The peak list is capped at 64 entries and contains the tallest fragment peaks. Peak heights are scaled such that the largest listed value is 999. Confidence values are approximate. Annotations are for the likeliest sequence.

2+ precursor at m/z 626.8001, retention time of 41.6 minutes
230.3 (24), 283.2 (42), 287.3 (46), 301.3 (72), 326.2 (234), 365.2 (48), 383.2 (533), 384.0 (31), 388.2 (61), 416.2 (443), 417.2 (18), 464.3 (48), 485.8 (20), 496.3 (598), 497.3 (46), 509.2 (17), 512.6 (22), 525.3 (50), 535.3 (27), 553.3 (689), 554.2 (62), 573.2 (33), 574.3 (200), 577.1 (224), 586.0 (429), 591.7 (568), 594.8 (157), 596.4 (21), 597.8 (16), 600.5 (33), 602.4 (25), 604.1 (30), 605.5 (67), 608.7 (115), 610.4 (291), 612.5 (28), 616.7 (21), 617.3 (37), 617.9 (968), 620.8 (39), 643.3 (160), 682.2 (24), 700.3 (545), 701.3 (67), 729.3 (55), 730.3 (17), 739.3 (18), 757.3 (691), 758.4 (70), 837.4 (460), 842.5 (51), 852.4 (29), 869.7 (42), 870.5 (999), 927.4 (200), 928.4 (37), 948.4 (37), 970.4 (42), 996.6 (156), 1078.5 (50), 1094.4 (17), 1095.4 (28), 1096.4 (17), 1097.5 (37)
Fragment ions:
y2	326.2
y3	383.2
y4	496.3
y5	643.3
y6	700.3
y7	837.4
b1	287.3
b2	416.2
b3	553.3
b4	610.4
b5	757.3
b6	870.5
b7	927.4
b8	1078.5
y3-H2O	365.2
y8-H2O	948.4
b3-H2O	535.3
b6-H2O	852.4
a2	388.2
a3	525.3
a6	842.5
p-H2O²⁺	617.9
b2 M+1	417.2
y4 M+1	497.3
b3 M+1	554.2
y6 M+1	701.3
b5 M+1	758.4
b7 M+1	928.4
Assignment: [TMT6plex]-GEHGFIGC[Trioxidation]R
Match confidence: 0.90
Modifications: a TMT 6/10/11-plex tag on the N-terminus and trioxidation on C8; Monoisotopic mass: 1251.5869 Da; Error: -1.0 ppm; Intensity explained: 73%; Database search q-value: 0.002; Precursor neutral mass: 1251.586 Da; Order not fixed by the main ion series: none

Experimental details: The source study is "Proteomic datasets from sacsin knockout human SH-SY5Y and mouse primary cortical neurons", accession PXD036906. The sample derives from Mus musculus. enzyme=trypsin. Fragmentation technique: CID. Fragment masses are of low resolution, good to about 0.5 m/z.